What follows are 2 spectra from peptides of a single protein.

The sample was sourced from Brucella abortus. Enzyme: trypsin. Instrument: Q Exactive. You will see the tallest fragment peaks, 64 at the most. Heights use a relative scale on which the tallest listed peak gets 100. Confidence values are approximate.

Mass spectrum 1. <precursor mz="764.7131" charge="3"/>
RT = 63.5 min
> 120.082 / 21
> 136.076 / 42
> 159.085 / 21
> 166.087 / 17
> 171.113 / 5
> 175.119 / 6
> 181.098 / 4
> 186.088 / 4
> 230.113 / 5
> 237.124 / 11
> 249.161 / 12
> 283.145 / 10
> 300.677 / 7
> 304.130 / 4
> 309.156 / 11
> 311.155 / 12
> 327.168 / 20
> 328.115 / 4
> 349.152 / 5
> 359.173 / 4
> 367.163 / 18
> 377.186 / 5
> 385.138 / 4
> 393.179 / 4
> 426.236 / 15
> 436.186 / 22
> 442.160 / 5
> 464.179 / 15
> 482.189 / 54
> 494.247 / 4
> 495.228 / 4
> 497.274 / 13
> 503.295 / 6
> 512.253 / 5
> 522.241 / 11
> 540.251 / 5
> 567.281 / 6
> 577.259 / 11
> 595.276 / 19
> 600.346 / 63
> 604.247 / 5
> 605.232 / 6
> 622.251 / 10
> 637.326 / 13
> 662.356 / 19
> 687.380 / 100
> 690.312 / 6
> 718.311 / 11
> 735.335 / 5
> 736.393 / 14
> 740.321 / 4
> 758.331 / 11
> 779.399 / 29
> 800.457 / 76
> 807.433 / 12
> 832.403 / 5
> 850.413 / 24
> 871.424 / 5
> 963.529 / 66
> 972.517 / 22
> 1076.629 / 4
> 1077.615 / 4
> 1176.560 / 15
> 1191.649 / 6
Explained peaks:
  687.380 y6
  800.457 y7
  963.529 y8
  600.346 y5
  482.189 internal-PGPDD
  136.076 imm Y
  779.399 y14^2
  595.276 internal-PGPDDI
  367.163 internal-PGPD
  464.179 internal-DANY
  426.236 internal-PSQL
  718.311 b7-NH3
  622.251 b6
  300.677 y5^2
  175.119 y1
  1191.649 y10
  503.295 y4
  605.232 b6-NH3
  349.152 internal-ANY
  735.335 b7
  604.247 b6-H2O
  442.160 b5-NH3
  1076.629 y9
  328.115 internal-PDD
  186.088 internal-AN
  385.138 internal-GPDD
What it could be:
1. SADANYLPGPDDIYISPSQLR (prob. 0.99)

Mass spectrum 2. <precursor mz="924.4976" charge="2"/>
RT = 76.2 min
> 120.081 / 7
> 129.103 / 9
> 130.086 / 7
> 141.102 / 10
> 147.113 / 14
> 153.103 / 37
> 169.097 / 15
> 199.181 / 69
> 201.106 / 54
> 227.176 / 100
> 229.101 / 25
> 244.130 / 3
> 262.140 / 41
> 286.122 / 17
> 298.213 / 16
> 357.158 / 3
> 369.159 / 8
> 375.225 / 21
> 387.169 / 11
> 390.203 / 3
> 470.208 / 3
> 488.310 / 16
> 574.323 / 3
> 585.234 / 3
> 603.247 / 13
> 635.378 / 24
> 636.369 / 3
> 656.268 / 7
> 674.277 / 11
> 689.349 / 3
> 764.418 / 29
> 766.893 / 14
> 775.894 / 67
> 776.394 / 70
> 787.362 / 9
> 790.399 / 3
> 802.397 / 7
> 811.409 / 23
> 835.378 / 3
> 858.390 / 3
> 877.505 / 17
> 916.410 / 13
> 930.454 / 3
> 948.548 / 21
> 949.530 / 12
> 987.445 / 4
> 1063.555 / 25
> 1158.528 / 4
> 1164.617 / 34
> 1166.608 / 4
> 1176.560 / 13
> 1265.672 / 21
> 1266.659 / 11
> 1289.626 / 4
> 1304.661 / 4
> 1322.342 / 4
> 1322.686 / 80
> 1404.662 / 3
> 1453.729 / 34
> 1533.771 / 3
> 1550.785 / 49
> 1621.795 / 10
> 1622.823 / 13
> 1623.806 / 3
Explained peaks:
  227.176 b2
  1322.686 y12
  776.394 y14^2+i
  199.181 a2
  775.894 y14^2
  201.106 internal-PM-CO
  1550.785 y14
  262.140 y2
  1453.729 y13
  1164.617 y10
  764.418 y6
  229.101 internal-PM
  635.378 y5
  811.409 y15^2
  1265.672 y11
  375.225 y3
  948.548 y8
  877.505 y7
  286.122 internal-PMG
  488.310 y4
  298.213 b3
  169.097 internal-AP
  147.113 y1
  766.893 y14-H2O^2
  603.247 internal-PMGTTD
  387.169 internal-PMGT
  141.102 internal-AP-CO
  129.103 y1-H2O
  130.086 y1-NH3
  802.397 y15-H2O^2
  120.081 imm F
  1304.661 y12-H2O
  244.130 y2-H2O
  357.158 internal-APMG
  390.203 internal-IEF
  1533.771 y14-NH3
What it could be:
1. ILAPMGTTDAIEFLIDK (prob. 0.99)

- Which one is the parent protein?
  Transcription termination factor Rho (rho, Q57AJ4).

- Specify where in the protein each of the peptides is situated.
  SADANYLPGPDDIYISPSQLR (70-90), ILAPMGTTDAIEFLIDK (389-405).

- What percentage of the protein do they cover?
  38 of 421 amino acid residues (9%).